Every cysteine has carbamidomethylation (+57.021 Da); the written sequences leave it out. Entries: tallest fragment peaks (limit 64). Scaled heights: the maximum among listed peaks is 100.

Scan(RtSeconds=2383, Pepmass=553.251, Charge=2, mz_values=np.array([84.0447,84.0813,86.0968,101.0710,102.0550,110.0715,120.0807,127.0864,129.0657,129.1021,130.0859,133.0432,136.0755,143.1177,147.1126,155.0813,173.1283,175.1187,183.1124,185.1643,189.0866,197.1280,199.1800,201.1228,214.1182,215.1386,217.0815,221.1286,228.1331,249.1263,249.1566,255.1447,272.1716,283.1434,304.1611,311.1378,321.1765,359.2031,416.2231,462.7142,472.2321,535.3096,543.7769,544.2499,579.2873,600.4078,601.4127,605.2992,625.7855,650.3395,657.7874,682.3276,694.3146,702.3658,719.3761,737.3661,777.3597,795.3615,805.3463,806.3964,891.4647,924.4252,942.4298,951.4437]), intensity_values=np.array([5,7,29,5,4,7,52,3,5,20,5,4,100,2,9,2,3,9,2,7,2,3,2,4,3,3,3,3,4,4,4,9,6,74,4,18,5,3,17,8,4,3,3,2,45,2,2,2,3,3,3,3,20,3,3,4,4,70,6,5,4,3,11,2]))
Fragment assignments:
ion	m/z
Y immonium	136.0755
a(2)	283.1434
y(7)	795.3615
F immonium	120.0807
y(5)	579.2873
y(6)	694.3146
b(2)	311.1378
y(4)	416.2231
y(8)	942.4298
y(1)	175.1187
y(2)-NH3	255.1447
y(8)-H2O++	462.7142
y(2)	272.1716
y(8)-H2O	924.4252
y(3)	359.2031
internal-TD	217.0815
internal-TD-CO	189.0866
precursor-H2O++	544.2499
Best candidate: YFTDYGSPR
Confidence in the match: 99%
Modifications: none
Monoisotopic mass: 1104.4876 Da
Backbone bonds with an ion: 8 of 8
Order not fixed by the main ion series: none

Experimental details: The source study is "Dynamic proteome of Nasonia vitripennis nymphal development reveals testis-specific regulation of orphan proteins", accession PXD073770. Source species: Nasonia vitripennis. Digestion was done with trypsin. The instrument was Q Exactive HF.